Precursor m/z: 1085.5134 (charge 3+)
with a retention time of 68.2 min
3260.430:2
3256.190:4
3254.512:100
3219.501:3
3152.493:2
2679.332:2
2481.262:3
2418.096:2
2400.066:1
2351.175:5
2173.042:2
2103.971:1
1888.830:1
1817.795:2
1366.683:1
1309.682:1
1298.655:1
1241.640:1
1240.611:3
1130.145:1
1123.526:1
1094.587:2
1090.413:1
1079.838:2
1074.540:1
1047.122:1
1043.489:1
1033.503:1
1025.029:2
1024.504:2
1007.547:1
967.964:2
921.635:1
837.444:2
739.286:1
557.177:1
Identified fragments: 837.444 -> y7; 1007.547 -> y9 +GL; 1094.587 -> y10 +S; 1309.682 -> y13 +GTG; 1366.683 -> y14 +G; 967.964 -> y19^2+; 1024.504 -> y20^2+ +L; 2351.175 -> y23 +GFV; 1240.611 -> y24^2+ +E; 1817.795 -> b17; 1888.830 -> b18 +A; 2418.096 -> b25; 557.177 -> b6-H2O; 1090.413 -> b11-H2O; 2400.066 -> b25-H2O; 1079.838 -> p-NH3^3+; 3254.512 -> p
Peptide: EADGSDSLEGFVLC(cam)HSIAGGTGSGLGSYLLER
Reliability: 0.90
Other contenders: n/a
Modifications: carbamidomethylation on C14
Monoisotopic mass: 3253.5197 Da
Precursor mass error: -0.4 ppm
Intensity explained: 80%
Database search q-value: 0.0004
Order taken from the database: E1-L8, G10-V12, C14-I17, G20-G22, G24-L25, G26-R32

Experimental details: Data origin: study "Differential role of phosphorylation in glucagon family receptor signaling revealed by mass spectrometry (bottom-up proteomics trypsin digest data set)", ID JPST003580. The sample originates from Homo sapiens. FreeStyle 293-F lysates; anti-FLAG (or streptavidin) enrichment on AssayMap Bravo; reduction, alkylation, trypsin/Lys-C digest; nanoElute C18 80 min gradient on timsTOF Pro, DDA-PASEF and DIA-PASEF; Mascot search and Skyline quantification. Sample details: strain: FreeStyle 293-F; material: cells; treatment: glucagon (1-29); dose: 1 µM; time: 10 min. enzyme=trypsin.